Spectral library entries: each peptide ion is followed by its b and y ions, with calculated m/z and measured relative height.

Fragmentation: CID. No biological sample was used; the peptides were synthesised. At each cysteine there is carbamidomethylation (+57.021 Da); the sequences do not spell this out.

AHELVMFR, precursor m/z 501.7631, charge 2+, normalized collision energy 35
[175.119,2] y1
[209.103,48] b2
[226.119,1] b4++
[275.653,1] b5++
[322.187,4] y2
[338.146,29] b3
[341.173,1] b6++
[451.230,11] b4
[453.228,17] y3
[466.245,32] y7++
[550.298,12] b5
[552.296,21] y4
[665.380,40] y5
[681.339,4] b6
[794.423,100] y6
[828.407,3] b7
[931.482,1] y7

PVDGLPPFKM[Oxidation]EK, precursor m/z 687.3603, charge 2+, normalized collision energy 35
[197.128,1] b2
[276.155,2] y2
[312.155,20] b3
[369.177,12] b4
[398.207,2] y6++
[423.191,2] y3
[446.733,7] y7++
[476.269,1] b9++
[482.261,25] b5
[503.276,2] y8++
[531.786,5] y9++
[551.286,9] y4
[579.314,5] b6
[589.300,17] y10++
[614.308,10] b11++
[676.366,2] b7
[698.354,2] y5
[795.407,6] y6
[823.435,1] b8
[892.460,100] y7
[951.530,2] b9
[1005.544,3] y8
[1062.565,6] y9
[1098.565,2] b10
[1177.592,5] y10
[1227.608,6] b11
[1276.661,1] y11

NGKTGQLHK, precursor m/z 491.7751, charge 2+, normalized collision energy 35
[147.113,17] y1
[172.072,2] b2
[201.111,12] b4++
[263.161,10] y4++
[284.172,16] y2
[300.167,23] b3
[342.195,4] y6++
[350.193,2] b7++
[397.256,25] y3
[401.214,27] b4
[406.243,21] y7++
[418.722,48] b8++
[434.754,25] y8++
[458.236,9] b5
[525.314,5] y4
[582.336,31] y5
[586.294,7] b6
[683.383,100] y6
[699.378,19] b7
[811.478,7] y7
[836.437,59] b8
[868.500,3] y8

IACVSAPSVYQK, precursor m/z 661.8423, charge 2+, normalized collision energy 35
[185.128,1] b2
[275.171,2] y2
[345.159,22] b3
[361.198,1] y6++
[438.235,15] y3
[440.232,3] y8++
[444.228,14] b4
[531.260,8] b5
[537.303,2] y4
[569.782,66] y10++
[602.297,35] b6
[605.300,5] y11++
[624.335,2] y5
[699.349,1] b7
[721.388,100] y6
[786.381,1] b8
[792.425,38] y7
[879.457,100] y8
[885.450,6] b9
[978.525,29] y9
[1048.513,3] b10
[1138.556,5] y10
[1176.572,6] b11
[1209.593,1] y11

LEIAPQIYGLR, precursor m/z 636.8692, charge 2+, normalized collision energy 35
[345.224,1] y3
[423.745,1] y7++
[427.255,27] b4
[508.288,12] y4
[515.806,9] y9++
[524.308,1] b5
[580.327,1] y10++
[621.372,5] y5
[652.366,2] b6
[749.430,3] y6
[765.451,7] b7
[846.483,100] y7
[917.520,44] y8
[928.514,6] b8
[985.535,1] b9
[1030.604,37] y9
[1098.619,3] b10
[1159.647,1] y10